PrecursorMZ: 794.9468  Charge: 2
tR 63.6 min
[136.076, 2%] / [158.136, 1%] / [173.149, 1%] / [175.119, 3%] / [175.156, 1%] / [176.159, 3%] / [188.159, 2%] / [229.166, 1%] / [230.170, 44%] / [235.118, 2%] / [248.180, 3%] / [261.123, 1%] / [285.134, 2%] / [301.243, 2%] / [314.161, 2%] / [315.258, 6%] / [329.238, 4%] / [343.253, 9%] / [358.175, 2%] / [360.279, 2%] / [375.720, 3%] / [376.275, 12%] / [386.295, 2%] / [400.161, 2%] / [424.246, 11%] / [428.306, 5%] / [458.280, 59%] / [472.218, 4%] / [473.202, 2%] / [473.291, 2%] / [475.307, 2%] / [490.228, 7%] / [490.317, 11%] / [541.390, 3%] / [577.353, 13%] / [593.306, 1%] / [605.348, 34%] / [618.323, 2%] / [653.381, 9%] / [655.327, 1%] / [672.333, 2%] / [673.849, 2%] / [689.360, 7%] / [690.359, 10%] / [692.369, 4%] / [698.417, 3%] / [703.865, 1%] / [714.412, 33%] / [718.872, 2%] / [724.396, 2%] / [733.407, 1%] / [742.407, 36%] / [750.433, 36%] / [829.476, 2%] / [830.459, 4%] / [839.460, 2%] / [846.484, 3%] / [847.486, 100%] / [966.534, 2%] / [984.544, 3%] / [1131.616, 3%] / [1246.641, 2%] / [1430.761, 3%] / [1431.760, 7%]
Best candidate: (+229.16)-LDFHPPYNK(+229.16) - high, 99%
Mods: a TMT 6/10/11-plex tag on the N-terminus and a TMT 6/10/11-plex tag on K9 | Calculated monoisotopic mass: 1587.8815 Da | Mass error: -1.5 ppm | Share of listed intensity explained: 82% | Cleavages seen: 8 of 8 | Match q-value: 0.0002 | Source protein: Serpin, putative (Spn43Ab, Q9U5W8) | Order not fixed by the main ion series: none
Fragment annotation: 136.08 = Imm-Y | 230.17 = tag ion | 235.12 = int. HP | 261.12 = int. PY | 285.13 = int. FH | 315.26 = a1+ | 343.25 = b1+ | 358.18 = int. PPY | 375.72 = y4++ | 376.28 = y1+ | 400.16 = int. DFH | 424.25 = y5++ | 458.28 = b2+ | 472.22 = int. PPYN | 473.29 = y2-NH3+ | 490.32 = y2+ | 577.35 = a3+ | 605.35 = b3+ | 653.38 = y3+ | 714.41 = a4+ | 724.40 = b4-H2O+ | 733.41 = y4-NH3+ | 742.41 = b4+ | 750.43 = y4+ | 830.46 = y5-NH3+ | 839.46 = b5+ | 847.49 = y5+ | 984.54 = y6+ | 1131.62 = y7+ | 1246.64 = y8+

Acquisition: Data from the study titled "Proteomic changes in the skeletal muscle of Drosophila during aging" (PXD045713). The sample analysed here came from Drosophila melanogaster. Conditions of this sample: run type: fraction series; strain: w1118; material: thorax (skeletal muscle), male; mixed conditions: age 1 week and 8 weeks; fraction: 1. The sample was digested using trypsin. How were the spectra acquired? On Orbitrap Fusion, using HCD.